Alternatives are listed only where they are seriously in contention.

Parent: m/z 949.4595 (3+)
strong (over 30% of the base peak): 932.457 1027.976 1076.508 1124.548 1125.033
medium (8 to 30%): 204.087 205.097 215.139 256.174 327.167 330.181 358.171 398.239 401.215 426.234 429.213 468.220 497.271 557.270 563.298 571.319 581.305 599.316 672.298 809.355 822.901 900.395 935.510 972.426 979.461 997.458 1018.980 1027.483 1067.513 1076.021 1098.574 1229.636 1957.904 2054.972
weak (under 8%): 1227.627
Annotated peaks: 256.174 (y2); 330.181 (a5); 358.171 (b5); 401.215 (a6); 429.213 (b6); 468.220 (b7-H2O); 557.270 (y5); 581.305 (b8-H2O); 599.316 (b8); 672.298 (y6); 809.355 (y7); 972.426 (y8); 1018.980 (y17-NH3++); 1027.483 (y17++); 1067.513 (y9-H2O); 1076.021 (y18++); 1124.548 (y19++)
Hits:
1) GGSGVAGLPPPPWAETTWIYHDGEDTK[+8.0142] [probable, 90%]
Modifications: a heavy SILAC label on K27 | Chemical formula: C123[13C]6H184N30[15N]2O41 | Share of listed intensity explained: 34% | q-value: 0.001 | Organism: Homo sapiens | Neutral mass: 2845.357 Da | Order not shown by the fragments: G1-V5, G7-L8, P11-I19, G23-D25, T26-K27

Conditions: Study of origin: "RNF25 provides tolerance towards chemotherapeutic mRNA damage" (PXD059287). This one is from Homo sapiens. The study asks how cells tolerate RNA damage caused by the chemotherapeutic nucleoside analogue azacytidine, and identifies RNF25 as a resistance factor and GCN1/GCN2 as mediators of the integrated stress response. Triple-SILAC-labelled HAP1 cells of different genotypes (control AAVS, RNF25, GCN1 or GCN2 knockout) were treated with cytidine or azacytidine for 4 hours. Labels were pooled, and ubiquitylome (diGly) and phosphoproteome enrichments were analysed. Conditions of this sample: strain: HAP1; material: cells; dose: 5 µM; time: 4 hours; extract: diGly (ubiquitin remnant) peptide enrichment. The sample was digested using trypsin. Acquisition: HCD on Q Exactive Plus.